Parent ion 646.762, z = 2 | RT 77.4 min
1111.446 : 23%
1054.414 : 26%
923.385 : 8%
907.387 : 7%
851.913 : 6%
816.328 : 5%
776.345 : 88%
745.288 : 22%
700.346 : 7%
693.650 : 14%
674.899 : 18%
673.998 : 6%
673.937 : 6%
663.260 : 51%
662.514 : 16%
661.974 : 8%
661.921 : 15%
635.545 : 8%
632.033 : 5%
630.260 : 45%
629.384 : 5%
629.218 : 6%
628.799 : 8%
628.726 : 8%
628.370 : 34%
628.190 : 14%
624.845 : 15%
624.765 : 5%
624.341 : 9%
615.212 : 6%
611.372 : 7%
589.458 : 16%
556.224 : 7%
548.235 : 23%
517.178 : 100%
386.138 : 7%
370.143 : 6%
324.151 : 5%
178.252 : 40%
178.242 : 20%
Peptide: PTDYADIMM[Oxidation]GY (0.80); alternatively PTDYADIM[Oxidation]MGY (0.20)
The peaks do not settle the modification site.
Source protein: Zinc finger CCCH domain-containing protein 7B (ZC3H7B, Q9UGR2) | Position in protein: 832-842 | Taxon: Homo sapiens | Measured neutral mass: 1291.509 Da
Annotated peaks under the best match: 386.14 y3, 517.18 y4, 548.24 b5, 630.26 y5, 663.26 b6, 745.29 y6, 776.35 b7, 816.33 y7, 907.39 b8, 1054.41 b9, 1111.45 b10

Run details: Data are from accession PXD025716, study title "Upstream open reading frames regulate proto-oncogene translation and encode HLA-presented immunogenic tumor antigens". Taxon: Homo sapiens. Sample details: material: CD34-enriched hematopoietic progenitor cells from mobilized blood; clinical group: benign (no hematological malignancy); extract: HLA class I peptides (W6/32 immunoaffinity); method: nano-LC-MS/MS, Orbitrap Fusion Lumos, CID, positive. Was there a digestion step? No, the peptides were measured without protease treatment. Peptide fragmentation: CID.